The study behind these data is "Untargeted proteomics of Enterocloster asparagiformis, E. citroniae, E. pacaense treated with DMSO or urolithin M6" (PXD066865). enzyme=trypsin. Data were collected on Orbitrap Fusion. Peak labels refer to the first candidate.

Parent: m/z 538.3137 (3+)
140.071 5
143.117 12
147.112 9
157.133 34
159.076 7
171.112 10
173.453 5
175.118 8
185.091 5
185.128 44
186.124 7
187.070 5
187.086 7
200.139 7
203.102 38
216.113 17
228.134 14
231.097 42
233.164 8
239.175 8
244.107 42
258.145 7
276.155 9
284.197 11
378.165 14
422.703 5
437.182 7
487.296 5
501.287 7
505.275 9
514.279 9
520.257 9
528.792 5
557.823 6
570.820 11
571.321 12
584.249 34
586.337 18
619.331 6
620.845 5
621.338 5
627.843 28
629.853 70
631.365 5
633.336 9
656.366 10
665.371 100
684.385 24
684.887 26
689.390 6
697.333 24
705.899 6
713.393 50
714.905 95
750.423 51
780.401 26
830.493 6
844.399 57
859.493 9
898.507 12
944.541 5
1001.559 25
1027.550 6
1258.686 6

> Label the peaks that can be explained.
y1 147.112; y2 276.155; y5 631.365; y7 830.493; y8 944.541; y9 1001.559; y9²⁺ 501.287; y10²⁺ 557.823; y11²⁺ 586.337; y12²⁺ 629.853; y13²⁺ 665.371; y14²⁺ 714.905; y15²⁺ 750.423; b2 185.128; b3 284.197; y2-H2O 258.145; y12-H2O²⁺ 620.845; y12-NH3²⁺ 621.338; y13-H2O²⁺ 656.366; y14-H2O²⁺ 705.899; a2 157.133; int AV-CO 143.117; int AS 159.076; int AV 171.112; int AK 200.139; int GLG 228.134

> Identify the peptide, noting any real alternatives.
IAVASGLGNAKELLEK (firm)

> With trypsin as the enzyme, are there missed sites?
Yes, 1; the enzyme did not cut after K11.